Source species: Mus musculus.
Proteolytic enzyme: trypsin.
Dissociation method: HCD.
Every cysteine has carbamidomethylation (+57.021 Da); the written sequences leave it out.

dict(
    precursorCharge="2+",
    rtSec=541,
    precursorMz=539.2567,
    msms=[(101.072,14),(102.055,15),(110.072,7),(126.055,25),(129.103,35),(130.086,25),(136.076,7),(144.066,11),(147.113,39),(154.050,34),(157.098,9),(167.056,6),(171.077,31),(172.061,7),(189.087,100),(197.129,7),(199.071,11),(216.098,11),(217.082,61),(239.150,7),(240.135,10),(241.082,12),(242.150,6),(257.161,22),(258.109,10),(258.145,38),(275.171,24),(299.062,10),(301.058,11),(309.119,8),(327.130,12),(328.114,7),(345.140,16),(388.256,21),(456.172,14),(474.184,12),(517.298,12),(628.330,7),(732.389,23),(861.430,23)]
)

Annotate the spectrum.
147.113 (y1), 275.171 (y2), 388.256 (y3), 517.298 (y4), 732.389 (y6), 861.430 (y7), 217.082 (b2), 129.103 (y1-H2O), 130.086 (y1-NH3), 257.161 (y2-H2O), 258.145 (y2-NH3), 628.330 (y5-NH3), 199.071 (b2-H2O), 328.114 (b3-H2O), 189.087 (a2), 216.098 (int SQ), 242.150 (int IQ), 258.109 (int QE), 327.130 (int ESQ-H2O), 345.140 (int ESQ), 474.184 (int EESQ), 101.072 (Q immonium), 102.055 (E immonium)

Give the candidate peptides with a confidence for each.
SEESQEIQK, 99%

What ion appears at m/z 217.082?
m/z 217.082, ion b2, the first 2 residues (SE), charge 1+.

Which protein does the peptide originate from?
Rho-associated protein kinase 2 (Rock2, P70336), residues 439 to 447.

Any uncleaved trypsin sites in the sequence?
None were missed.

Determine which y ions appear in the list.
y1, y2, y3, y4, y6 and y7.